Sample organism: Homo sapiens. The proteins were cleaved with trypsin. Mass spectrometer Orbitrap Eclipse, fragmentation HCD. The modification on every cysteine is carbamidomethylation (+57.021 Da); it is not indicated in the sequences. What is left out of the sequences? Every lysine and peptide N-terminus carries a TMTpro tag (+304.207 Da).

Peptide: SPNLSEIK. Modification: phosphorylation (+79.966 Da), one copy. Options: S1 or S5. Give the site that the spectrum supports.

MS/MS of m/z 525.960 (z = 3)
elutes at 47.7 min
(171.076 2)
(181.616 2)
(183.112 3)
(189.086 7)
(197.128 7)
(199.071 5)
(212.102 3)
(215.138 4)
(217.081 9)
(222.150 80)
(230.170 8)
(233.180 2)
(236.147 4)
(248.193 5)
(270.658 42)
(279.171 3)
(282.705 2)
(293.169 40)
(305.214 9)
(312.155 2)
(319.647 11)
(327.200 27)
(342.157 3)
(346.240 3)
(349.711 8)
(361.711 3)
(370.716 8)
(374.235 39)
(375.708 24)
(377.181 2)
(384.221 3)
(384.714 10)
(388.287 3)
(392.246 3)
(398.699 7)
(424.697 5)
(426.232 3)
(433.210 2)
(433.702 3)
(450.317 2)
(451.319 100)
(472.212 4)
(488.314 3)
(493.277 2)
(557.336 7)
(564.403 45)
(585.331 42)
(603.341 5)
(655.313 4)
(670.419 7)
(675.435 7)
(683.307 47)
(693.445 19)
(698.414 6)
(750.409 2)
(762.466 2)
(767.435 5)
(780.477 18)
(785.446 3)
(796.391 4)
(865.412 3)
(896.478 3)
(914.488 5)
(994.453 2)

S1, not S5, is consistent with b3 at 683.307, y4 at 780.477 and b4 at 796.391. S1 carries the modification: S[+79.9663]PNLSEIK.

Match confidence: very strong, 99%
What each peak is: 451.319 y1, 564.403 y2, 282.705 y2++, 693.445 y3, 780.477 y4, 472.212 b1, 683.307 b3, 796.391 b4, 675.435 y3-H2O, 762.466 y4-H2O, 585.331 b3-H3PO4, 698.414 b4-H3PO4, 785.446 b5-H3PO4, 865.412 b5-H2O, 914.488 b6-H3PO4, 994.453 b6-H2O, 655.313 a3, 189.086 SE-CO internal, 199.071 SE-H2O internal, 212.102 PN internal, 217.081 SE internal, 305.214 tag ion